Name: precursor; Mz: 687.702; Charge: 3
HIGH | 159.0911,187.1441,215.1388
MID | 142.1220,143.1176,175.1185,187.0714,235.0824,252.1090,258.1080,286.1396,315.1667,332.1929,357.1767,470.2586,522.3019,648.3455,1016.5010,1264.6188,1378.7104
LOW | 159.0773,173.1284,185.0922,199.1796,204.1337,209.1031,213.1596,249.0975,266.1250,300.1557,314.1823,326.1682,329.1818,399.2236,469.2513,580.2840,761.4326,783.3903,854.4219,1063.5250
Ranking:
#1 TLADAVLITTAHAWQHQGK - 90%
Modified residues: none; Chemical formula: C92H145N27O27; Calculated monoisotopic mass: 2060.0803 Da; Bond coverage: 7 of 18; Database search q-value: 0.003; Precursor neutral mass: 2060.084 Da
Matched peaks: y2+ at 204.1337 | y3+ at 332.1929 | y4+ at 469.2513 | y6+ at 783.3903 | y7+ at 854.4219 | y11+ at 1264.6188 | b2+ at 215.1388 | y3-H2O+ at 314.1823 | y3-NH3+ at 315.1667 | y5-NH3+ at 580.2840 | a2+ at 187.1441 | AD-CO internal at 159.0773 | AD internal at 187.0714 | AH internal at 209.1031 | VL internal at 213.1596 | ADA internal at 258.1080 | QH internal at 266.1250 | DAV internal at 286.1396 | LAD internal at 300.1557 | ADAV internal at 357.1767 | DAVL internal at 399.2236 | immonium W at 159.0911

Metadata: Digest: trypsin. Tandem mass spectra were obtained by HCD.